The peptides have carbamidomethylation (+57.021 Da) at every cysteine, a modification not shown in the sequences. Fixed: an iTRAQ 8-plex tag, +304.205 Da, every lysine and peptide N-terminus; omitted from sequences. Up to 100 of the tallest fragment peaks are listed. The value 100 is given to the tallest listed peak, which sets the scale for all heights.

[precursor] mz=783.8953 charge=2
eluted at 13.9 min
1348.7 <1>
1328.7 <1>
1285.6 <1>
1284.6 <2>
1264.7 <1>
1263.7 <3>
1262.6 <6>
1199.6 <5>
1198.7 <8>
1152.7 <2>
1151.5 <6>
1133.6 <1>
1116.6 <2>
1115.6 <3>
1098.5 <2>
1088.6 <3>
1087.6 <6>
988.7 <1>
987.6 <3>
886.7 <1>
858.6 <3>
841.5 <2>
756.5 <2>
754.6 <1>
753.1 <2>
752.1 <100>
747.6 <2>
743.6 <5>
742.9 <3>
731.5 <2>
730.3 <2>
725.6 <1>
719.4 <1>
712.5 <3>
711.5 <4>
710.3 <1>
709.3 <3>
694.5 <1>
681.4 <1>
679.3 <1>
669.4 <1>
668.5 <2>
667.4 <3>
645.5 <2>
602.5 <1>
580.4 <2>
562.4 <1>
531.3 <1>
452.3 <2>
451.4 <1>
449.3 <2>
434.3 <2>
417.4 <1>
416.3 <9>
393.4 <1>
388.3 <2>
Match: M[+15.9949]QEQQADLQR (confidence 0.99)
Modifications: oxidation on M1
Formula: C56[13C]7H107N20[15N]O23S
Monoisotopic mass: 1565.7775 Da
Mass error: -0.9 ppm
Share of listed intensity explained: 18%
Order taken from the database: Q5-D7, L8-R10
Identified fragments: y(3) 416.3, y(3)+i 417.4, b(1) 452.3, b(3) 709.3, b(3)+i 710.3, y(6) 730.3, y(7)-17 841.5, y(7) 858.6, y(8) 987.6, y(8)+i 988.7, y(9) 1115.6, y(9)+i 1116.6, b(7) 1151.5, b(7)+i 1152.7

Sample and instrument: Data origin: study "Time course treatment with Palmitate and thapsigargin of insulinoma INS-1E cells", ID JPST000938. The sample was obtained from Rattus rattus. Experimental condition: material: INS-1E insulinoma cells; strain: INS-1E. Digestion: trypsin. Precursors were fragmented using CID; instrument: LTQ Orbitrap Velos. The fragment scans are low resolution (about ±0.5 m/z).